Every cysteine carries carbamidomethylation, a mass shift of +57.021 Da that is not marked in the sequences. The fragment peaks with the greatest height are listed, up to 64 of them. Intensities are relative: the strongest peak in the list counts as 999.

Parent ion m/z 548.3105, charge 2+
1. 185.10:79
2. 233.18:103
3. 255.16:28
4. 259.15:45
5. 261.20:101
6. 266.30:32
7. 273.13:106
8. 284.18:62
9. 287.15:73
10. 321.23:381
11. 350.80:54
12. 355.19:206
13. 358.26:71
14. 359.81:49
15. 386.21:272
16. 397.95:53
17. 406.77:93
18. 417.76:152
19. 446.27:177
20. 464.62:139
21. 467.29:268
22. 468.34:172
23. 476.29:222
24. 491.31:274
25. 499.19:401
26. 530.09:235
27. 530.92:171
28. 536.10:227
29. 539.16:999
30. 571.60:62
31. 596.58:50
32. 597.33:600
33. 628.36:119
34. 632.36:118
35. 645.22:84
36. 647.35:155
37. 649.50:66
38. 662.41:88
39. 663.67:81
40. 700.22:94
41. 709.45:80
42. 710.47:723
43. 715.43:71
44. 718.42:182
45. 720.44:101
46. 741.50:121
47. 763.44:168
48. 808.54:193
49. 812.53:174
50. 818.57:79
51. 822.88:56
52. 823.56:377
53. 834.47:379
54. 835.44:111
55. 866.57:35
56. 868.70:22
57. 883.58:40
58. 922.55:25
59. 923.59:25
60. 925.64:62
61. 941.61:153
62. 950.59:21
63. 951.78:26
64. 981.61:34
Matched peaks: 255.16 is b3-H2O | 273.13 is b3 | 284.18 is y2 | 355.19 is y3 | 358.26 is a4 | 386.21 is b4 | 468.34 is y4 | 476.29 is y8^2 | 499.19 is b5 | 539.16 is precursor-H2O^2 | 597.33 is y5 | 628.36 is b6 | 710.47 is y6 | 741.50 is b7 | 812.53 is b8 | 823.56 is y7 | 923.59 is b9-H2O | 941.61 is b9
Sequence: GSQLIELAEK(+8)
Estimated probability: 99%
Lower-ranked matches: none
Mods: a heavy SILAC label on K10 | Elemental formula: C41[13C]6H82N10[15N]2O17 | Calculated monoisotopic mass: 1094.6063 Da | Precursor mass error: +0.1 ppm | Intensity explained: 48% | Cleavages seen: 8 of 9 | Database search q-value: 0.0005 | From protein: Acetyltransferase, GNAT family protein (NWMN_2271, A0A0H3KES1) | Protein positions: 108-117 | Neutral mass: 1094.606 Da

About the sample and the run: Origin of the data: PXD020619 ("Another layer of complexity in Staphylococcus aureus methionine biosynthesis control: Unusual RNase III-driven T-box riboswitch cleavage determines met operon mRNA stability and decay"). Source species: Staphylococcus aureus subsp. aureus str. Newman. Conditions of this sample: strain: Newman; material: cells; medium: chemically defined medium without methionine; treatment: methionine addition after methionine deprivation; dose: 10 mM methionine. The protein sample was treated with trypsin for digestion. Fragment tolerance: 0.5 m/z.